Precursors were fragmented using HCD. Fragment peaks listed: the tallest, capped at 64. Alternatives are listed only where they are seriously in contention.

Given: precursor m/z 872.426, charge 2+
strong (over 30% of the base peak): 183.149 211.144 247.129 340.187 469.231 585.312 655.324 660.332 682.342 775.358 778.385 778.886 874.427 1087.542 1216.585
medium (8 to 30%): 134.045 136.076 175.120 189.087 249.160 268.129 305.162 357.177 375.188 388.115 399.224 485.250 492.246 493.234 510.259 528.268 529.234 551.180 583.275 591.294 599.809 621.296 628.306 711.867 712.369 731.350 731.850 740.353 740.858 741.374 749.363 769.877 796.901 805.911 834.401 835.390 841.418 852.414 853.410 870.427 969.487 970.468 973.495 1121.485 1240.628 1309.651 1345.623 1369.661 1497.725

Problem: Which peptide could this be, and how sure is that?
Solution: STPLEENVVDREQID (almost certain, 99%)

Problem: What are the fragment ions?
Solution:
y1 +D 134.05
y2 +I 247.13
y3 +Q 375.19
y5 +RE 660.33
y6 +D 775.36
y7 +V 874.43
y8 +V 973.50
y9 +N 1087.54
y10 +E 1216.59
y11 +E 1345.62
y13^2+ +PL 778.39
b2 +ST 189.09
b4 +PL 399.22
b5 +E 528.27
b8 +ENV 870.43
b9 +V 969.49
b11 +DR 1240.63
b12 +E 1369.66
b13 +Q 1497.73
b13^2+ 749.36
b14^2+ +I 805.91
y3-18 357.18
y13-17^2+ 769.88
b3-18 268.13
b5-18 510.26
b8-18 852.41
b13-18^2+ 740.35
b13-17^2+ 740.86
b14-18^2+ 796.90
int PL-28 183.15
int PL 211.14
int PLE 340.19
int PLEE 469.23
int DREQ 529.23
int PLEEN 583.28
int PLEENV 682.34
y13^2+ M+1 778.89
b8-18 M+1 853.41

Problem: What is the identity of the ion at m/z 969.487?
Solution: mz=969.487; ion=b9; description=the first 9 residues (STPLEENVV), charge 1+

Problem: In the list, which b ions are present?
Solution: b2, b4, b5, b8, b9, b11, b12, b13 and b14.

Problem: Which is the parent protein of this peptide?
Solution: Mitotic interactor and substrate of PLK1 (MISP, Q8IVT2), residues 178 to 192.

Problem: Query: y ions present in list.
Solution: y1, y2, y3, y5, y6, y7, y8, y9, y10, y11 and y13.